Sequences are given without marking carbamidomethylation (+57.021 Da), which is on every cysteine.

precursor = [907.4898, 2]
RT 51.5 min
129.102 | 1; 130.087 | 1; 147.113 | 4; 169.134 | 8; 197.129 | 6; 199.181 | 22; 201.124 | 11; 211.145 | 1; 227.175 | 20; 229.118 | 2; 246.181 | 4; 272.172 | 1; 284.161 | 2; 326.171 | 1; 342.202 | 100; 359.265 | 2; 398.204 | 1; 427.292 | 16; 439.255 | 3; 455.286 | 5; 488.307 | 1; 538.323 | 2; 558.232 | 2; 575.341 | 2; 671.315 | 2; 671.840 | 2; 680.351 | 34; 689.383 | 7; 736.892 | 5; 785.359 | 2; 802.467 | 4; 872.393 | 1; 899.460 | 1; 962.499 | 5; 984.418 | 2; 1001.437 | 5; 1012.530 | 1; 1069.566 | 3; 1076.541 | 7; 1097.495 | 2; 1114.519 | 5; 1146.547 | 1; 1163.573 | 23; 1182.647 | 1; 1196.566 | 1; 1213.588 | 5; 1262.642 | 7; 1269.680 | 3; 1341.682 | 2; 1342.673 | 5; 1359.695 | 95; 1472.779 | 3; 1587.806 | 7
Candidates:
#1 LIDIPVSNCINSEIVK 0.99
Chemical formula: C79H136N20O26S; Theoretical neutral mass: 1812.9655 Da; Precursor mass error: -0.3 ppm; Intensity explained: 92%; Cleavages seen: 14 of 15; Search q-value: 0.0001; Protein match: Glucose-1-phosphate adenylyltransferase (glgC, P52415); Taxon: Synechocystis sp.; Stretches of unproven order: none
Assignments:
129.102 | 1 "y1-H2O"; 130.087 | 1 "y1-NH3"; 147.113 | 4 "y1"; 169.134 | 8 "internal-PV-CO"; 197.129 | 6 "internal-PV"; 199.181 | 22 "a2"; 201.124 | 11 "internal-ID-CO"; 211.145 | 1 "internal-IP"; 227.175 | 20 "b2"; 229.118 | 2 "internal-ID"; 246.181 | 4 "y2"; 272.172 | 1 "n/a"; 284.161 | 2 "internal-PVS"; 326.171 | 1 "internal-DIP"; 342.202 | 100 "b3"; 359.265 | 2 "y3"; 398.204 | 1 "internal-PVSN"; 427.292 | 16 "a4"; 439.255 | 3 "internal-IDIP"; 455.286 | 5 "b4"; 488.307 | 1 "y4"; 538.323 | 2 "n/a"; 558.232 | 2 "internal-PVSNC"; 575.341 | 2 "y5"; 671.315 | 2 "internal-PVSNCI"; 671.840 | 2 "y12-NH3++"; 680.351 | 34 "y12++"; 689.383 | 7 "y6"; 736.892 | 5 "y13++"; 785.359 | 2 "n/a"; 802.467 | 4 "y7"; 872.393 | 1 "n/a"; 899.460 | 1 "n/a"; 962.499 | 5 "y8"; 984.418 | 2 "n/a"; 1001.437 | 5 "n/a"; 1012.530 | 1 "n/a"; 1069.566 | 3 "n/a"; 1076.541 | 7 "y9"; 1097.495 | 2 "n/a"; 1114.519 | 5 "n/a"; 1146.547 | 1 "y10-NH3"; 1163.573 | 23 "y10"; 1182.647 | 1 "n/a"; 1196.566 | 1 "n/a"; 1213.588 | 5 "n/a"; 1262.642 | 7 "y11"; 1269.680 | 3 "n/a"; 1341.682 | 2 "y12-H2O"; 1342.673 | 5 "y12-NH3"; 1359.695 | 95 "y12"; 1472.779 | 3 "y13"; 1587.806 | 7 "y14"

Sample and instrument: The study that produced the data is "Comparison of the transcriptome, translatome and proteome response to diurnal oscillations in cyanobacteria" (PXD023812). Origin (species): Synechocystis sp. PCC 6803 substr. GT-I. Recorded for this sample: strain: PCC 6803 substrain GT-I; material: cells; medium: BG-11; setting: turbidostat photobioreactor, artificial day-night light regime, 7% CO2. The digestion used trypsin. Spectra from Q Exactive HF, fragmentation method HCD.